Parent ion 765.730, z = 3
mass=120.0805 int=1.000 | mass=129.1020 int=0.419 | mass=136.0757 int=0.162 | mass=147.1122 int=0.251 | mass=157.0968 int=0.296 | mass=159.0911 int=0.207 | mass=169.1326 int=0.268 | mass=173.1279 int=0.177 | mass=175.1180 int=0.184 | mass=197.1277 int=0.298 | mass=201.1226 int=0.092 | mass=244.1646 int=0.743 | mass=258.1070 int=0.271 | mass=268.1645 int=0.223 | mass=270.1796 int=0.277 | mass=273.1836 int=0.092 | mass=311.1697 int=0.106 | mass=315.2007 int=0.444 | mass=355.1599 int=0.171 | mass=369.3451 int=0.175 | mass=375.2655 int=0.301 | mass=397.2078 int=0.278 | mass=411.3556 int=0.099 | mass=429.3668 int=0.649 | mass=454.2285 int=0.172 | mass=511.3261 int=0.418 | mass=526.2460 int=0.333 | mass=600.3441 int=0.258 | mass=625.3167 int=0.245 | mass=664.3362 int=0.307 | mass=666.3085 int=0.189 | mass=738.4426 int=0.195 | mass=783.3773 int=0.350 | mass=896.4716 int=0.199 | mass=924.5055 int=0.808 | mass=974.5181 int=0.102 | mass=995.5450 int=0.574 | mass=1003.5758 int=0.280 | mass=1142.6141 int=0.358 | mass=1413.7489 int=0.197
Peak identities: {"147.11": "y1", "244.16": "y2", "315.20": "y3", "511.33": "y5", "738.44": "y7", "924.51": "y9", "995.55": "y10", "1142.61": "y11", "1413.75": "y14", "258.11": "b2", "355.16": "b3", "454.23": "b4", "129.10": "y1-H2O", "169.13": "internal VP-CO", "197.13": "internal VP", "268.16": "internal PVA", "311.17": "internal NPV", "397.21": "internal PVAE", "526.25": "internal PVAEE", "625.32": "internal PVAEEV", "120.08": "F immonium"}
Interpretation: [Carbamyl]-DVPVAEEVSALFAGELNPVAPK
Match probability: 0.99
Formula: C103H163N25O34
Monoisotopic mass: 2294.1794 Da
Bonds covered: 12 of 21

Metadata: Sample origin: Homo sapiens. Recorded for this sample: run type: fraction series; strain: HEK293; material: cells; dose: 1 mg peptide; fraction: 01. Proteolytic enzyme: trypsin. Fragmentation technique: HCD.